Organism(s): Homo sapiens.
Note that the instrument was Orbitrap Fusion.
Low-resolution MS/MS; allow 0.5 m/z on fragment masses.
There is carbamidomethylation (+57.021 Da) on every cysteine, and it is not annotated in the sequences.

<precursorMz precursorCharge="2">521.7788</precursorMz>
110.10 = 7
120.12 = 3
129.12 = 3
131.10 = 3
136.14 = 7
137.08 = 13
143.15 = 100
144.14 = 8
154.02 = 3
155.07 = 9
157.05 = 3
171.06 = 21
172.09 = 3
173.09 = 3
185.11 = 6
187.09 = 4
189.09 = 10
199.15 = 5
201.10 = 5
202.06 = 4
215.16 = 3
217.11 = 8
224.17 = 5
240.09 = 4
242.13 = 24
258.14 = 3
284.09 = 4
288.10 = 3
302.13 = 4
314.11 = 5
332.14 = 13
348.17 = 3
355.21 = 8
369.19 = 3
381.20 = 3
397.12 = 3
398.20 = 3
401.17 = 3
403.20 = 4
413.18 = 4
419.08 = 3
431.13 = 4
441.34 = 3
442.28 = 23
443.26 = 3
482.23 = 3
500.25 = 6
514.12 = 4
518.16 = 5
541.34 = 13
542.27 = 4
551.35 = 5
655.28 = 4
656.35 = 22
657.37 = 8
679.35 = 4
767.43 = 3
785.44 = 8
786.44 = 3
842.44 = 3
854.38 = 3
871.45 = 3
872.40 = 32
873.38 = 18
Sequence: GLSEDVSISK[Label:13C(6)15N(2)] 0.99
Molecular formula: C37[13C]6H75N9[15N]2O18; Calculated mass: 1041.5434 Da; Precursor mass error: -0.3 ppm; Intensity explained: 64%; Protein match: 116 kDa U5 small nuclear ribonucleoprotein component (EFTUD2, Q15029); Observed mass: 1041.543 Da; Order not fixed by the main ion series: G1-L2
Ions assigned:
155.07  y1 +K[Label:13C(6)15N(2)]
242.13  y2 +S
355.21  y3 +I
442.28  y4 +S
541.34  y5 +V
656.35  y6 +D
785.44  y7 +E
872.40  y8 +S
171.06  b2 +GL
258.14  b3 +S
137.08  y1-H2O
224.17  y2-H2O
767.43  y7-H2O
854.38  y8-H2O
240.09  b3-H2O
369.19  b4-H2O
143.15  a2
443.26  y4 isotope
542.27  y5 isotope
657.37  y6 isotope
786.44  y7 isotope
873.38  y8 isotope